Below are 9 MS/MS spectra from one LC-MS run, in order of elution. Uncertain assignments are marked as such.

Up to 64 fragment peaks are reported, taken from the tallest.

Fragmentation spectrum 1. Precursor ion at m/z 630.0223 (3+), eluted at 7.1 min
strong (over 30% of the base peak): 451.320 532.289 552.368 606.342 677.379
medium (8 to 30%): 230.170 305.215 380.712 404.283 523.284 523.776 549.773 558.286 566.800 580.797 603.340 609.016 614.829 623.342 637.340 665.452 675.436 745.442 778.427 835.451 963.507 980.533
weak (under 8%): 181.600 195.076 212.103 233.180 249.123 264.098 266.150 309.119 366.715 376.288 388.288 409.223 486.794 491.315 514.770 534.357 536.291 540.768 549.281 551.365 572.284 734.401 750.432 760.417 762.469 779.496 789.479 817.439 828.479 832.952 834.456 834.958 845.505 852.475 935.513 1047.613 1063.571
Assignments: none made
Peptide call: no peptide assigned

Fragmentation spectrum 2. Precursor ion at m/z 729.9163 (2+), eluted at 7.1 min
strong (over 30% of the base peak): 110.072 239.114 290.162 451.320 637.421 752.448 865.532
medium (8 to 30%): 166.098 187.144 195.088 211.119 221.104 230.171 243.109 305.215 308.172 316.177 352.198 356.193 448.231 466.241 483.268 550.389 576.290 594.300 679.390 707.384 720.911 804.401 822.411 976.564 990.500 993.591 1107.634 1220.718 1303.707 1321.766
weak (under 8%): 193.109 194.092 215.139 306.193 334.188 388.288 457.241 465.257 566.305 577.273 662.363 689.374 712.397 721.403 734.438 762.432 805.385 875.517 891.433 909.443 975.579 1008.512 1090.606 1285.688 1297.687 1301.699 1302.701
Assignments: none made
Peptide call: none found

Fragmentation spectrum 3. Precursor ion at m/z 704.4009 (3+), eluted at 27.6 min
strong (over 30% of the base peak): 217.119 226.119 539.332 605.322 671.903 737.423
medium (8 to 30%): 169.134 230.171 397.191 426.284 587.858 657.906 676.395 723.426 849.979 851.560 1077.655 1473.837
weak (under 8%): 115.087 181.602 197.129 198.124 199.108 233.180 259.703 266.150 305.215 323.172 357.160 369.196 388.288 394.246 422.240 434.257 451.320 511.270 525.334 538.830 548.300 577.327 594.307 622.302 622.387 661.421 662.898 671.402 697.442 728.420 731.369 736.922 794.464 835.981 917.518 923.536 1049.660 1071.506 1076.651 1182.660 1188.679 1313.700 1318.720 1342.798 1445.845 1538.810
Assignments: none made
Peptide call: no reliable match

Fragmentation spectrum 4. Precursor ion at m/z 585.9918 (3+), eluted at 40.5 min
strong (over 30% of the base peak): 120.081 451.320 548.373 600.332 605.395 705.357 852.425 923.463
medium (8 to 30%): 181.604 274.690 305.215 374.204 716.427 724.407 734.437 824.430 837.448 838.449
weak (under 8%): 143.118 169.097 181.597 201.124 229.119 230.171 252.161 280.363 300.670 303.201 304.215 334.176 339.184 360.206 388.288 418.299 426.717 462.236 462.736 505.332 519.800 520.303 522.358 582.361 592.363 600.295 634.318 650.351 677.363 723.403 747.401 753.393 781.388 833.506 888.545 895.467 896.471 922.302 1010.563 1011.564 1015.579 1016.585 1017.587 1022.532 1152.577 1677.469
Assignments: none made
Peptide call: unknown

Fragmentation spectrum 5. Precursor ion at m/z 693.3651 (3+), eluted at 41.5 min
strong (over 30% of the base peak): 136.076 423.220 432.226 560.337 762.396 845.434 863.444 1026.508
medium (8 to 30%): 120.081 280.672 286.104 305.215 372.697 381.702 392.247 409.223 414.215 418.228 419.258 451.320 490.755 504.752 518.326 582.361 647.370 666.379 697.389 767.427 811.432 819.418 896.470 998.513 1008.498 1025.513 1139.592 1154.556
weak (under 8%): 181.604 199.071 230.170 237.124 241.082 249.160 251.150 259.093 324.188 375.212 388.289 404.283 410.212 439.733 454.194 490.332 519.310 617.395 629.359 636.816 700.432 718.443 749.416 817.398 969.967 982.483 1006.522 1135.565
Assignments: none made
Peptide call: not identified

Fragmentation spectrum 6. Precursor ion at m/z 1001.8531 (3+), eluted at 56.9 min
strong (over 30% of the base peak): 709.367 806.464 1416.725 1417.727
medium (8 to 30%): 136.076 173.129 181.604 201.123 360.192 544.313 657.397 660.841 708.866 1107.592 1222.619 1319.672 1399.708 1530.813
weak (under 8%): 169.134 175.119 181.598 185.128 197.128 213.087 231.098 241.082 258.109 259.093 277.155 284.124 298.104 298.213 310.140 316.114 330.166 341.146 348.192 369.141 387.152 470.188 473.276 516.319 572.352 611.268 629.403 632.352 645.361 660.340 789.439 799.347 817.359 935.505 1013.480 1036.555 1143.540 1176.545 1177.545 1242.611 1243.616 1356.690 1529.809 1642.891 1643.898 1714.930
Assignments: none made
Peptide call: not identified

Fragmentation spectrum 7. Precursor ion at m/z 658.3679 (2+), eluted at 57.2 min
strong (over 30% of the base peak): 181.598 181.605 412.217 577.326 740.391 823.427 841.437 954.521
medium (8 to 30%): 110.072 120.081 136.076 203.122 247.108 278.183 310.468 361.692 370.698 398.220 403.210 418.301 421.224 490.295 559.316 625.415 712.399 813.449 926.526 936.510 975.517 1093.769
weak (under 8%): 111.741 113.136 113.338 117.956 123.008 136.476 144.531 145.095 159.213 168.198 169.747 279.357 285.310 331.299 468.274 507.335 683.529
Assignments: none made
Peptide call: unknown

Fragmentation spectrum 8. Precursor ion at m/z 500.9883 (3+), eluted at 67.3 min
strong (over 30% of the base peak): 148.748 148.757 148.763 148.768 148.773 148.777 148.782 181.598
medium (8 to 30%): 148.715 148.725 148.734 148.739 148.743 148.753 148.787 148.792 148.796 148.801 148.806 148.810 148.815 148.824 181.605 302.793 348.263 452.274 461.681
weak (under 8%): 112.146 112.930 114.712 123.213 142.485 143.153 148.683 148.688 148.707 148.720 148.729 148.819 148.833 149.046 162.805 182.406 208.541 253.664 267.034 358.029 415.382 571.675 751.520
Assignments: none made
Peptide call: unknown

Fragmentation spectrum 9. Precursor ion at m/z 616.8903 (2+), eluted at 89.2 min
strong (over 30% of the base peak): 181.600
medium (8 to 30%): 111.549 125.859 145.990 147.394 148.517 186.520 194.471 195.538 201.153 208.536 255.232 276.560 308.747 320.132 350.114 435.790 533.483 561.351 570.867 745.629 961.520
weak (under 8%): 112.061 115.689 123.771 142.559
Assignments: none made
Peptide call: unidentified

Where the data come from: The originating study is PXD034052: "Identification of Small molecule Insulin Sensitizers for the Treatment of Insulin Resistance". Sample origin: Mus musculus. Recorded for this sample: multiplex: pooled TMTpro-16plex channels of mixed experimental conditions. Proteins were proteolysed with trypsin. MS instrument: Orbitrap Eclipse | fragmentation: HCD.